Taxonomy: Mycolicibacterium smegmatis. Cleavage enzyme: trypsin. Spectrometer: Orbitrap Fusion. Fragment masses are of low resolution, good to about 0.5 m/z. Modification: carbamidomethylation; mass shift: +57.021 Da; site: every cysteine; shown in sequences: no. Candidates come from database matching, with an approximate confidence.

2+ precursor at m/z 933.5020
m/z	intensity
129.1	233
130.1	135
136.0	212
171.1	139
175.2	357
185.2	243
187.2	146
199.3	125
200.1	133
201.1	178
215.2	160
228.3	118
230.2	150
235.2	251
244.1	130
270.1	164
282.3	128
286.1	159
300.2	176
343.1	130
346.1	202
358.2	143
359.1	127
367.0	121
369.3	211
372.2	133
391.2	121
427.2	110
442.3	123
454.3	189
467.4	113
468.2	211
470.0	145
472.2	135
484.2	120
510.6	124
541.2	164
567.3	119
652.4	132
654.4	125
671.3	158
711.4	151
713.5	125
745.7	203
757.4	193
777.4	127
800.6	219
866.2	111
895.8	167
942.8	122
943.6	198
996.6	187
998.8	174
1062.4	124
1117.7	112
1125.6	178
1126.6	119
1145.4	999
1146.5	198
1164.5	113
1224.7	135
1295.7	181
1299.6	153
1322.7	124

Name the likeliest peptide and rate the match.
VLTQEAVTEALGADVPPR
Certainty: 95%

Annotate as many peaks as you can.
175.2 -> y1; 185.2 -> a2; 286.1 -> a3; 369.3 -> y3; 442.3 -> b4; 468.2 -> y4; 654.4 -> y6; 711.4 -> y7; 713.5 -> a7; 895.8 -> y9; 1125.6 -> y11; 1126.6 -> y11 M+1; 1224.7 -> y12; 1295.7 -> y13

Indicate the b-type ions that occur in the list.
b4.

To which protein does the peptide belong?
Polyketide synthase PKS13 (pks13, I7FMV0), residues 1468 to 1485 (shared; other genes: 1).

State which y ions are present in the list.
y1, y3, y4, y6, y7, y9, y11, y12 and y13.